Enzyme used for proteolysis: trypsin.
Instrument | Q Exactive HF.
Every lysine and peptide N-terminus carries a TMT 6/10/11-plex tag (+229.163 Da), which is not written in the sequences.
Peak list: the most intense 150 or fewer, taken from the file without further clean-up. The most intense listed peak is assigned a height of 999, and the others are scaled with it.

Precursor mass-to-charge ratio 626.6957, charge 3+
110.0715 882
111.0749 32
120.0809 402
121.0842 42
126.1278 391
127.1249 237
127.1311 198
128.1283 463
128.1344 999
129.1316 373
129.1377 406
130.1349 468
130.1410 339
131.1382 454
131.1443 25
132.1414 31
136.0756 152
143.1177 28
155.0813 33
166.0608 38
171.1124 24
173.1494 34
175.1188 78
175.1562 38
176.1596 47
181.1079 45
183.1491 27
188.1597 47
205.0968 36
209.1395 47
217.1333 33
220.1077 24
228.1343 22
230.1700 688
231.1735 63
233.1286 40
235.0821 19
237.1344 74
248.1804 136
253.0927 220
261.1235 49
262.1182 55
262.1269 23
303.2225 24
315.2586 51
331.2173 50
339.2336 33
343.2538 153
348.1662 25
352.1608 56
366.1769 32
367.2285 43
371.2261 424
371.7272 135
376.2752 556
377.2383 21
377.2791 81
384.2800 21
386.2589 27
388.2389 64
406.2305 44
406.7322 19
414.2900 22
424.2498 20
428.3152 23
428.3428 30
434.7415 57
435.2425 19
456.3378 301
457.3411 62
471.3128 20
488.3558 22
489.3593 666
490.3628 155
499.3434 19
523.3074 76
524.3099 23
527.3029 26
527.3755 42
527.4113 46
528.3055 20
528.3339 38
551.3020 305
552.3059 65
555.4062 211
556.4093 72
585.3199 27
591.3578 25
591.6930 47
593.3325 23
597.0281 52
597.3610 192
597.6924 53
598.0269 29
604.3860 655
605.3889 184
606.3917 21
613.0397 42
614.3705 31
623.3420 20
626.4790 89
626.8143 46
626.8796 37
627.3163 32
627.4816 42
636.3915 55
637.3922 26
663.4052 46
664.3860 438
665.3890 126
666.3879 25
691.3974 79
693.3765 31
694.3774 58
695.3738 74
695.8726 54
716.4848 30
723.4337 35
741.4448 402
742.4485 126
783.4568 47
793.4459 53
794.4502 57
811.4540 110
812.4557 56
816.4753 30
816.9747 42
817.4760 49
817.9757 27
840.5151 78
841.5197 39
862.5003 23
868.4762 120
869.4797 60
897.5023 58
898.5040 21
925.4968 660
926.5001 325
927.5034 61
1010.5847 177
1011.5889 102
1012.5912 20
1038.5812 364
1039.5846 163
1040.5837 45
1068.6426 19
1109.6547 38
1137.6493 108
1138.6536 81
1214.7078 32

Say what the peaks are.
376.2752,y1
489.3593,y2
604.3860,y3
741.4448,y4
371.2261,y4++
840.5151,y5
1214.7078,y9
331.2173,b1
388.2389,b2
551.3020,b3
664.3860,b4
811.4540,b5
868.4762,b6
925.4968,b7
1038.5812,b8
1137.6493,b9
695.3738,b11++
723.4337,y4-H2O
793.4459,b5-H2O
303.2225,a1
523.3074,a3
636.3915,a4
783.4568,a5
897.5023,a7
1010.5847,a8
1109.6547,a9
143.1177,internal GL-CO
171.1124,internal GL
205.0968,internal FG
209.1395,internal VH-CO
228.1343,internal GGL
237.1344,internal VH
253.0927,internal HD
262.1182,internal FGG
352.1608,internal VHD
366.1769,internal HDI
110.0715,imm(H)
120.0809,imm(F)
136.0756,imm(Y)
230.1700,whole tag
126.1278,reporter
127.1249,reporter
127.1311,reporter
128.1283,reporter
128.1344,reporter
129.1316,reporter
129.1377,reporter
130.1349,reporter
130.1410,reporter
131.1382,reporter
131.1443,reporter
111.0749,imm(H) isotope
121.0842,imm(F) isotope
132.1414,reporter isotope
231.1735,whole tag isotope
371.7272,y4++ isotope
377.2791,y1 isotope
490.3628,y2 isotope
524.3099,a3 isotope
552.3059,b3 isotope
605.3889,y3 isotope
606.3917,y3 2nd isotope
637.3922,a4 isotope
665.3890,b4 isotope
666.3879,b4 2nd isotope
695.8726,b11++ isotope
742.4485,y4 isotope
812.4557,b5 isotope
841.5197,y5 isotope
869.4797,b6 isotope
898.5040,a7 isotope
926.5001,b7 isotope
927.5034,b7 2nd isotope
1011.5889,a8 isotope
1012.5912,a8 2nd isotope
1039.5846,b8 isotope
1040.5837,b8 2nd isotope
1138.6536,b9 isotope

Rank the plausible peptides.
TGYLFGGLVHDIK
Estimated probability: 0.99

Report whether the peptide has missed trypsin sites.
No.